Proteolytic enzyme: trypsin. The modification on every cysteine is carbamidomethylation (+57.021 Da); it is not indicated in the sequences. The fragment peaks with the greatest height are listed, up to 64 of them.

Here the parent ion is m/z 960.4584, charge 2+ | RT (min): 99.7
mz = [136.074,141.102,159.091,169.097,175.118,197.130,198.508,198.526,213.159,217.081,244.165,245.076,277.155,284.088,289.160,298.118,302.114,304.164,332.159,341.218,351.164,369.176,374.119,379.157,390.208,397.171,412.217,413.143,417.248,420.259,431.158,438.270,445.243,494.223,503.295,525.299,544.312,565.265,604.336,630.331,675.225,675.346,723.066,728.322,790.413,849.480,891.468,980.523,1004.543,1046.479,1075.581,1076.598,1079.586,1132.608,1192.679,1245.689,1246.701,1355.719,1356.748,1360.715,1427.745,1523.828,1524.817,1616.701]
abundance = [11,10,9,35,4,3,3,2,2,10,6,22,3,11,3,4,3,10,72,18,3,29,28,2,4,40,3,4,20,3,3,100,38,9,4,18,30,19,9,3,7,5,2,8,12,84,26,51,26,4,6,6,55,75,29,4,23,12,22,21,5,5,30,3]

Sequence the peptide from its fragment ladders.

Precursor neutral mass is 1918.902 Da (m/z 960.4584, charge state 2+).

y ladder as read from the C-terminus, with water plus a proton (19.018) as the base:
y1 175.118: +156.100 = R
y2 289.160: +114.042 = N
y3 390.208: +101.048 = T
y4 503.295: +113.087 = L/I
y5 604.336: +101.041 = T
y6 790.413: +186.077 = W
y7 891.468: +101.055 = T
y8 1004.543: +113.075 = L/I
y9 1075.581: +71.038 = A
y10 1132.608: +57.027 = G
y11 1245.689: +113.081 = L/I
y12 1360.715: +115.026 = D
Delta (MH+ - last y): 559.19 = an unresolved gap

Reading the b ions from the N-terminus, with a proton (1.007) as the start:
b2 245.076: +244.069 = a gap, perhaps D + E, or M(+15.99) + P
b3 374.119: +129.043 = E
b5 675.225: +301.106 = a gap, perhaps D + W

Given the precursor mass, the b ion at 374.119 and the y ion at 1360.715 break bonds that are 186.08 apart: W

So far the sequence reads [244.069]EWDLGALTWTLTNR, with masses in place of the unread parts. I and L are not distinguished.

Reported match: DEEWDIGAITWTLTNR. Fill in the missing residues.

244.069 = DE (calculated 244.070)
Total: 1918.906 Da calculated, 1918.902 Da from the precursor.

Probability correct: 0.99
Assigned peaks: 159.091 -> imm. W | 175.118 -> y1 | 217.081 -> a2 | 245.076 -> b2 | 289.160 -> y2 | 374.119 -> b3 | 390.208 -> y3 | 413.143 -> internal EWD-H2O | 431.158 -> internal EWD | 503.295 -> y4 | 604.336 -> y5 | 675.225 -> b5 | 790.413 -> y6 | 891.468 -> y7 | 1004.543 -> y8 | 1075.581 -> y9 | 1132.608 -> y10 | 1245.689 -> y11 | 1360.715 -> y12